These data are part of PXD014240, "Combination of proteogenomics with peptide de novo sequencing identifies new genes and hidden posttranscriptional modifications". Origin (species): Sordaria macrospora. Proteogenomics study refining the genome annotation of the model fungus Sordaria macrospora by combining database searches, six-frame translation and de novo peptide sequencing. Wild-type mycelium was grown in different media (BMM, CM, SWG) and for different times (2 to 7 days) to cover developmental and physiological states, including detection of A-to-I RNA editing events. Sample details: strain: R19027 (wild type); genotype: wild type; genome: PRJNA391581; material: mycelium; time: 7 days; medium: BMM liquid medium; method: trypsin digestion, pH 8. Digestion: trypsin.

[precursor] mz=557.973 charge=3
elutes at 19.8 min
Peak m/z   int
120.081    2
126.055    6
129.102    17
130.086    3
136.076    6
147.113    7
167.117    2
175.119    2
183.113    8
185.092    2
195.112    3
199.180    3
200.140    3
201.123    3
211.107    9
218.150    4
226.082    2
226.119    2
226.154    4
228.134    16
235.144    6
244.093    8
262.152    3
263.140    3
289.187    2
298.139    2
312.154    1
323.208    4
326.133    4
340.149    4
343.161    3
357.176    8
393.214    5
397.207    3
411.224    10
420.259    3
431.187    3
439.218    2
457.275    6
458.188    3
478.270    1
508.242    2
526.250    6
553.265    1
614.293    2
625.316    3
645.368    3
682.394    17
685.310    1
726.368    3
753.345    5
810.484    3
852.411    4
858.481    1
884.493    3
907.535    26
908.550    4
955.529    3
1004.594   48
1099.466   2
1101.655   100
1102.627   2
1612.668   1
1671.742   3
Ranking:
1) LNEVDPPPKPQPAAAK (high)
Chemical formula: C75H122N20O23; Calculated monoisotopic mass: 1670.8992 Da; Bonds covered: 10 of 15; Source protein: Hpc2-related domain-containing protein (SMACR_05931, A0A8S8ZI16); Organism: Sordaria macrospora; Order taken from the database: L1-N2, V4-P6, P10-Q11, P12-A13
Peak assignments: 1004.594 = y10, 907.535 = y9, 129.102 = y1-18, 682.394 = y7, 228.134 = b2, 211.107 = b2-17, 244.093 = internal NE, 357.176 = b3, 147.113 = y1, 457.275 = y5, 340.149 = b3-17, 226.154 = internal PK, 218.150 = y2, 323.208 = internal PPK, 195.112 = internal PP, 130.086 = y1-17, 645.368 = internal PPPKPQ, 343.161 = internal NEV, 200.140 = a2, 201.123 = y2-17, 420.259 = internal PPPK, 458.188 = internal NEVD, 810.484 = y8, 167.117 = internal PP-28, 439.218 = b4-17, 289.187 = y3, 226.119 = internal PQ, 226.082 = internal NE-18, 312.154 = internal VDP, 553.265 = b5-18